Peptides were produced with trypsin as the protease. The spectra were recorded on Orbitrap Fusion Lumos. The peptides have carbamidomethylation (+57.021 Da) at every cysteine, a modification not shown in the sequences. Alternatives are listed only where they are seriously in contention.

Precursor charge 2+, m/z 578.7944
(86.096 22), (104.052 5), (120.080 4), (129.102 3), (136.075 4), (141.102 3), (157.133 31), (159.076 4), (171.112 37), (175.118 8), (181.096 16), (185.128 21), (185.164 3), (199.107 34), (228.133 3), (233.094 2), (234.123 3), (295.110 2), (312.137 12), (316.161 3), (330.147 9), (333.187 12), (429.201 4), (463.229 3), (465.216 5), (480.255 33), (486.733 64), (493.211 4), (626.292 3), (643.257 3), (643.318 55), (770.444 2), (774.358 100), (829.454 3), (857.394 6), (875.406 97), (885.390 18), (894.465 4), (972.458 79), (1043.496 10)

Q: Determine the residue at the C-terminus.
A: That is arginine (R).

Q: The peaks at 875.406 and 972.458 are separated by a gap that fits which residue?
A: The gap amounts to 97.052; the matching residue is proline (P) at residue mass 97.053.

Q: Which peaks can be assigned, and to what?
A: y6 (774.358) | y7 (875.406) | y8 (972.458) | y8^2+ (486.733) | y5 (643.318) | int(PT-28) (171.112) | int(PT) (199.107) | y4 (480.255) | a2 (157.133) | imm. L/I (86.096) | b2 (185.128) | int(PT-18) (181.096) | int(PTM-18) (312.137) | y3 (333.187) | y9 (1043.496) | int(PTM) (330.147) | y1 (175.118) | y7-18 (857.394) | imm. M (104.052) | int(GT) (159.076) | imm. Y (136.075) | int(PTMY) (493.211) | y7-18^2+ (429.201) | imm. F (120.080) | y5-17 (626.292) | y4-17 (463.229) | y3-17 (316.161) | int(MY) (295.110) | int(TM) (233.094)

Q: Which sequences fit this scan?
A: IAPTMYFGTR (0.99)

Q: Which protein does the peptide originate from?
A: PorT family protein (porT, A0A0S3UJ64), residues 100 to 109 (shared; other genes: 12).

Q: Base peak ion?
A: That peak, m/z 774.358, is y6: the last 6 residues (MYFGTR), charge 1+.

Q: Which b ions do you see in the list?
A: b2.

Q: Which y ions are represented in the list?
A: y1, y3, y4, y5, y6, y7, y8 and y9.